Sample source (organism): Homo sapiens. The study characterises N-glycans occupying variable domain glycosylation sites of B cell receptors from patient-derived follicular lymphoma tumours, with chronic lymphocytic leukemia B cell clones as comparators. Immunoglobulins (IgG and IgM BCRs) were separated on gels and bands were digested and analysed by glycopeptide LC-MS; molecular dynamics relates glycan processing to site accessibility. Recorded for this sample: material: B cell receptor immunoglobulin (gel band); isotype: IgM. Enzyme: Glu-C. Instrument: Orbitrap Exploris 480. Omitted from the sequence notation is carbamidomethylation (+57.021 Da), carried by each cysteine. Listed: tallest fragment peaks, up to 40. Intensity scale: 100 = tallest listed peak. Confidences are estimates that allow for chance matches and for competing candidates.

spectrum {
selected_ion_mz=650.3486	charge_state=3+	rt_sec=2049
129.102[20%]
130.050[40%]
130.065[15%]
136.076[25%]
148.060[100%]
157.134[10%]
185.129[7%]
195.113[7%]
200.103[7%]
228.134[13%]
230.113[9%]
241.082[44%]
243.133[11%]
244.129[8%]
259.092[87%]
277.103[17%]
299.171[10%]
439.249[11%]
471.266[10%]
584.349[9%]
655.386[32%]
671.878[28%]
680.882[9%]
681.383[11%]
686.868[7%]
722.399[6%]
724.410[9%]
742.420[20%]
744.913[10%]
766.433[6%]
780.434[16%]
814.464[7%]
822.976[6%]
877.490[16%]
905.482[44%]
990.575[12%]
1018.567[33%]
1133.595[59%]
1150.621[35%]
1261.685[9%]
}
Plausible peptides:
- LNSRLASYLDKVQALEE | 99%
Formula: C85H141N23O29; Calculated monoisotopic mass: 1948.0266 Da; Mass error: -1.3 ppm; Backbone bonds with an ion: 14 of 16; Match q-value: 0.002; Species: Homo sapiens
Annotated peaks: y1-H2O at 130.050; imm Y at 136.076; y1 at 148.060; LA-CO internal at 157.134; LA internal at 185.129; QA internal at 200.103; b2 at 228.134; LE internal at 243.133; DK internal at 244.129; y2-H2O at 259.092; y2 at 277.103; VQA internal at 299.171; b4 at 471.266; b5 at 584.349; b6 at 655.386; b12-H2O^2+ at 671.878; b12^2+ at 680.882; b12^2+ isotope at 681.383; b7-H2O at 724.410; b7 at 742.420; b13^2+ at 744.913; b14^2+ at 780.434; a8 at 877.490; b8 at 905.482; a9 at 990.575; b9 at 1018.567; b10 at 1133.595; b11 at 1261.685